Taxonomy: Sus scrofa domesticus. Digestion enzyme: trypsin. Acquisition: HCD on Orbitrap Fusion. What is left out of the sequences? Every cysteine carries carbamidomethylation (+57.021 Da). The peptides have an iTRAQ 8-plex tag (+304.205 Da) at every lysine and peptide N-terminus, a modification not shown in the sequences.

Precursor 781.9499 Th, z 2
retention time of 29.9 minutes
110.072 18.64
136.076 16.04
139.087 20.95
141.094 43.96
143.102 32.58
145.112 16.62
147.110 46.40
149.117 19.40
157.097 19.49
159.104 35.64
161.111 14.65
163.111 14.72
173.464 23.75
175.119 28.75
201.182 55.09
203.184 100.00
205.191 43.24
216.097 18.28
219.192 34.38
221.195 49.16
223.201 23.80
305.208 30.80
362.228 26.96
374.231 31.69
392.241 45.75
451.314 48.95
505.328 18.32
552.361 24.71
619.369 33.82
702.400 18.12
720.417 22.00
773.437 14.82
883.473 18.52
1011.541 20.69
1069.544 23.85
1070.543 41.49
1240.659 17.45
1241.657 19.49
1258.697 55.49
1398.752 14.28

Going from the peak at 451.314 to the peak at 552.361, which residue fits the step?
The spacing comes out at 101.047. That corresponds to threonine (T), residue mass 101.048.

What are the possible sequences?
SLNTYQTK (99%)

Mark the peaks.
imm. Y (136.076) | cleaved tag (305.208) | b1 (392.241) | y1 (451.314) | b2 (505.328) | y2 (552.361) | b3 (619.369) | b4-H2O (702.400) | b4 (720.417) | p-NH3 2+ (773.437) | b5 (883.473) | b6 (1011.541)

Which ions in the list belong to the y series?
y1 and y2.

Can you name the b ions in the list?
b1, b2, b3, b4, b5 and b6.

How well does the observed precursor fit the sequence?
The mass error is -4.7 ppm, as the calculated m/z is 781.9535.

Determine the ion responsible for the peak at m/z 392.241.
At m/z 392.241: b1, corresponding to the first residue (S), charge 1+.